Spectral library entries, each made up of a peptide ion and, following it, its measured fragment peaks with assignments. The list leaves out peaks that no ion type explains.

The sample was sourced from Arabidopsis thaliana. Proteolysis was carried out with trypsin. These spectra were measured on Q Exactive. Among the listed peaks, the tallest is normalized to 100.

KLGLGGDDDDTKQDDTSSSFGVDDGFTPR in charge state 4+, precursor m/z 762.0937
255.145 4 y(2)-NH3
272.171 20 y(2)
359.116 6 int(QDD)
373.218 24 y(3)
412.291 6 b(4)
520.287 10 y(4)
577.309 48 y(5)
692.335 39 y(6)
756.379 8 b(8)
787.355 16 b(15)^2+
789.355 7 y(7)-H2O
807.362 100 y(7)
837.877 4 b(16)^2+
871.409 4 b(9)
906.428 22 y(8)
915.899 7 y(17)^2+
945.444 7 y(9)-H2O
959.408 15 b(19)-H2O^2+
963.452 53 y(9)
968.419 7 b(19)^2+
986.442 12 b(10)
1070.463 12 b(21)^2+
1087.484 12 b(11)
1110.527 6 y(10)
1111.526 7 y(10) iso1
Assignment confidence: 99%

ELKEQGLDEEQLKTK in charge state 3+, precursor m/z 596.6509
129.102 100 y(1)-H2O
130.086 20 y(1)-NH3
147.113 27 y(1)
215.139 33 a(2)
217.082 12 int(DE-CO)
230.149 12 y(2)-H2O
245.077 15 int(DE)
248.161 32 y(2)
364.717 13 y(6)-H2O^2+
376.254 27 y(3)
429.245 24 y(7)-H2O^2+
438.245 12 y(7)^2+
482.260 16 b(4)-H2O
489.340 28 y(4)
495.759 17 y(8)^2+
590.647 50 precursor-H2O^3+
600.371 13 y(5)-NH3
610.318 13 b(5)-H2O
617.402 28 y(5)
636.327 13 y(11)-NH3^2+
667.342 39 b(6)-H2O
746.440 33 y(6)
773.411 31 y(13)^2+
857.473 12 y(7)-H2O
875.486 27 y(7)
895.451 18 b(8)-H2O
990.509 50 y(8)
Assignment confidence: 99%